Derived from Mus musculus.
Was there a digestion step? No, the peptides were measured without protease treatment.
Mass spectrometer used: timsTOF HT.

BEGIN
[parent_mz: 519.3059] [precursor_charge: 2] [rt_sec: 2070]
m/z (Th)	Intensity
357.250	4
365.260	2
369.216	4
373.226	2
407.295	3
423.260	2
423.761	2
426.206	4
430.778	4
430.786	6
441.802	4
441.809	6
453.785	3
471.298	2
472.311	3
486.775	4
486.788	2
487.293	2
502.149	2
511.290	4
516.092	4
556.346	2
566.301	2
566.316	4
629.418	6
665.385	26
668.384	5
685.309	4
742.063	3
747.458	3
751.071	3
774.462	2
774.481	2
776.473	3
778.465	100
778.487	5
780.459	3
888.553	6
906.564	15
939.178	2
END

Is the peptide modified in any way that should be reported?
The answer is no.

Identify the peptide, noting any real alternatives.
MKLVRFLM, 99%

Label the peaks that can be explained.
373.226 b3, 453.785 y7++, 566.316 y4, 665.385 y5, 778.465 y6, 888.553 b7, 906.564 y7

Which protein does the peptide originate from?
Small nuclear ribonucleoprotein Sm D1 (Snrpd1, P62315), residues 1 to 8.

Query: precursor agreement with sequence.
Theory gives m/z 519.3036; the error is then +4.5 ppm.

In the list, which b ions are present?
b3 and b7.

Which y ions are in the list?
y4, y5, y6 and y7.